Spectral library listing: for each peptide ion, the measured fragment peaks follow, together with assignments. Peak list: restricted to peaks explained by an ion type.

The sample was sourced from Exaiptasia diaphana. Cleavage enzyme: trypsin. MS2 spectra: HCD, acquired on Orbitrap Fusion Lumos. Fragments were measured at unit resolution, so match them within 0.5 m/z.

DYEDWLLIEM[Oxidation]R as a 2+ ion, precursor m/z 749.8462
136.18 = 58 (imm. Y);
159.16 = 41 (imm. W);
175.23 = 37 (y1);
251.20 = 100 (a2);
279.18 = 37 (b2);
322.26 = 24 (y2);
408.29 = 24 (b3);
451.27 = 33 (y3);
523.24 = 26 (b4);
564.36 = 39 (y4);
677.44 = 56 (y5);
678.42 = 23 (y5 M+1);
709.40 = 21 (b5);
790.49 = 34 (y6);
791.45 = 22 (y6 M+1)
Certainty: very high, 99%

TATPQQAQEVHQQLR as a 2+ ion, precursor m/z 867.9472
145.12 = 12 (a2);
173.08 = 22 (b2);
175.15 = 49 (y1);
416.34 = 12 (y3);
544.42 = 28 (y4);
681.42 = 46 (y5);
731.66 = 100 (y12²⁺);
780.45 = 22 (y6);
909.52 = 26 (y7);
910.48 = 15 (y7 M+1);
1037.65 = 41 (y8);
1038.65 = 23 (y8 M+1);
1108.68 = 52 (y9);
1109.65 = 36 (y9 M+1);
1219.68 = 13 (y10-NH3);
1236.73 = 36 (y10);
1237.72 = 20 (y10 M+1);
1461.80 = 12 (y12);
1462.91 = 14 (y12 M+1)
Certainty: very high, 99%

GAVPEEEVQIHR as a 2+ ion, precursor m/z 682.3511
129.15 = 37 (b2);
175.07 = 37 (y1);
312.18 = 14 (y2);
553.36 = 18 (y4);
568.99 = 100 (y9²⁺);
652.40 = 17 (y5);
673.10 = 92 (precursor-H2O²⁺);
781.45 = 21 (y6);
910.49 = 40 (y7);
911.43 = 15 (y7 M+1);
1039.61 = 23 (y8);
1119.60 = 14 (y9-NH3);
1136.64 = 81 (y9);
1137.68 = 29 (y9 M+1)
Certainty: very high, 99%

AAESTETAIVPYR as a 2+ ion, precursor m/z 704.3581
115.16 = 32 (a2);
143.10 = 50 (b2);
175.15 = 40 (y1);
272.14 = 29 (b3);
341.20 = 25 (b4-H2O);
435.29 = 100 (y3);
436.17 = 25 (y3 M+1);
534.34 = 58 (y4);
535.36 = 22 (y4 M+1);
647.48 = 49 (y5);
672.42 = 23 (b7-H2O);
718.47 = 54 (y6);
743.41 = 22 (b8-H2O);
761.36 = 23 (b8);
819.53 = 89 (y7);
820.49 = 30 (y7 M+1);
948.58 = 50 (y8);
949.65 = 33 (y8 M+1);
1049.66 = 53 (y9);
1050.64 = 34 (y9 M+1);
1136.68 = 52 (y10);
1137.64 = 35 (y10 M+1)
Certainty: very high, 99%